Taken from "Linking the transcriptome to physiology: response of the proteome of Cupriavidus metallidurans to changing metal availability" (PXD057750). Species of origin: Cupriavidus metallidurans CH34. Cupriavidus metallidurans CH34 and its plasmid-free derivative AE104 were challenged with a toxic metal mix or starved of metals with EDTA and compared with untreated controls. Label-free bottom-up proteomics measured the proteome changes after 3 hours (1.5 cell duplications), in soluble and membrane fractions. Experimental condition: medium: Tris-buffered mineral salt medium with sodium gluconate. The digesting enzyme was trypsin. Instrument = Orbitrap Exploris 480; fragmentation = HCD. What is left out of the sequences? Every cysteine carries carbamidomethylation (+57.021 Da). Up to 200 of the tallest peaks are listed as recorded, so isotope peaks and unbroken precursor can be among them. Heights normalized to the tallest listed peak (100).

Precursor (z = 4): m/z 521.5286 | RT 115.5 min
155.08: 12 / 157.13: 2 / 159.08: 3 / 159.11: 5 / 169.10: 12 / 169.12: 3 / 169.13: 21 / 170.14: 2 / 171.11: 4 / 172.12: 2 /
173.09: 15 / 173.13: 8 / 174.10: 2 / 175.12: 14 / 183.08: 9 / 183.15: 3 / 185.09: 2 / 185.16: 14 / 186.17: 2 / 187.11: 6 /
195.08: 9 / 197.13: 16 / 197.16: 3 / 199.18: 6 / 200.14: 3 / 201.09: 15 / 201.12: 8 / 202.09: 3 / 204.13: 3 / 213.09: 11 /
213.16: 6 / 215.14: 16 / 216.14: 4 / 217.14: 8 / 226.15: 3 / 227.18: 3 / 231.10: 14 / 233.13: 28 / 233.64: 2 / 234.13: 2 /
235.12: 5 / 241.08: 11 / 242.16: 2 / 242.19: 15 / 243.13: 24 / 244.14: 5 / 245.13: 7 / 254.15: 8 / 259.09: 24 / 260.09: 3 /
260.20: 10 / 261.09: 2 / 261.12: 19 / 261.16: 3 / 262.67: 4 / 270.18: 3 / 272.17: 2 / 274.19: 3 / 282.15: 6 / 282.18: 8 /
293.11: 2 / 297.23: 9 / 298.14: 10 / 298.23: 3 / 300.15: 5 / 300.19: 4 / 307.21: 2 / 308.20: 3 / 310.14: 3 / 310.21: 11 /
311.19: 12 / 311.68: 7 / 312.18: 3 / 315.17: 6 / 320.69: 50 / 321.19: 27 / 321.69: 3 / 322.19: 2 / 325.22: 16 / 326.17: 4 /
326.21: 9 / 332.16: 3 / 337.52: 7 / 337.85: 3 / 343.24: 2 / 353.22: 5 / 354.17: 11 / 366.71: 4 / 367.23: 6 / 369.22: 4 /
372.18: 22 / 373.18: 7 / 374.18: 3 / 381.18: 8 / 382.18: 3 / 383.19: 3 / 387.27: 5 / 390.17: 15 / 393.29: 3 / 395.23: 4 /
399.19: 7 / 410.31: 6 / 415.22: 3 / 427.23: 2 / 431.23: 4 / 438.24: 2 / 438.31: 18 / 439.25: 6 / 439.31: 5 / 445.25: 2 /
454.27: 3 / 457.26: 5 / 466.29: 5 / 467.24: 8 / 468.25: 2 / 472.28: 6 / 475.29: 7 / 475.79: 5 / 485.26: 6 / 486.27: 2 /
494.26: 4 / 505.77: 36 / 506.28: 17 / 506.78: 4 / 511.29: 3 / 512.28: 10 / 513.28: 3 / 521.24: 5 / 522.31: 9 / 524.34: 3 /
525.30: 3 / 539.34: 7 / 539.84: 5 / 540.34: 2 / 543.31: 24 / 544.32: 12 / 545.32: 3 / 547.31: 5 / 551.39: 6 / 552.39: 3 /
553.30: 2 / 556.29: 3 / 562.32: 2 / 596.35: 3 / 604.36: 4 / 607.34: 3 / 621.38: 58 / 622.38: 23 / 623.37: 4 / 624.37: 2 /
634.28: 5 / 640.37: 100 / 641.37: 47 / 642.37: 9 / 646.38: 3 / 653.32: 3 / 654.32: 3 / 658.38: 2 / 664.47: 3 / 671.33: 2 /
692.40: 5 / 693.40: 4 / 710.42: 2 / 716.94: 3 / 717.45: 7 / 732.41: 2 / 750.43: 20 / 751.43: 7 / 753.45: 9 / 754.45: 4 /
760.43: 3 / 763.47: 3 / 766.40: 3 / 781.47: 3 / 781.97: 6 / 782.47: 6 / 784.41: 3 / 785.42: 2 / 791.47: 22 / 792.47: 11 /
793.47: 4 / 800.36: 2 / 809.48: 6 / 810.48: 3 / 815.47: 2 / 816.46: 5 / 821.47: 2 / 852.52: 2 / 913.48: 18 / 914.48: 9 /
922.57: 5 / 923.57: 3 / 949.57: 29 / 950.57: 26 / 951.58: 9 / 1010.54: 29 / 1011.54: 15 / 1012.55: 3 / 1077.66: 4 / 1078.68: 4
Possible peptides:
1. VSLMLEETGLPYEPHLVR	confident, 99%
Modifications: none; Molecular formula: C94H151N23O28S; Bond coverage: 12 of 17; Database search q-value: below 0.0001; Species: Cupriavidus metallidurans; Observed mass: 2082.085 Da; Order taken from the database: V1-S2, L5-G9
Labelled peaks:
- y1, 175.12
- y2, 274.19
- y3, 387.27
- y4++, 262.67
- y5, 621.38
- y5++, 311.19
- y6, 750.43
- y7, 913.48
- y8, 1010.54
- y8++, 505.77
- y8+++, 337.52
- y9++, 562.32
- b2, 187.11
- b3, 300.19
- b4, 431.23
- y5-NH3, 604.36
- y6-H2O, 732.41
- y6-H2O++, 366.71
- b2-H2O, 169.10
- b3-H2O, 282.18
- a2, 159.11
- int. SLM, 332.16
- int. LEE-H2O, 354.17
- int. LEE, 372.18
- int. PYE, 390.17
- int. SLML, 445.25
- y8+++ isotope, 337.85
- int. LEE isotope, 373.18
- int. LEE 2nd isotope, 374.18
- y8++ isotope, 506.28
- y8++ 2nd isotope, 506.78
- y6 isotope, 751.43
- y7 isotope, 914.48
- y8 isotope, 1011.54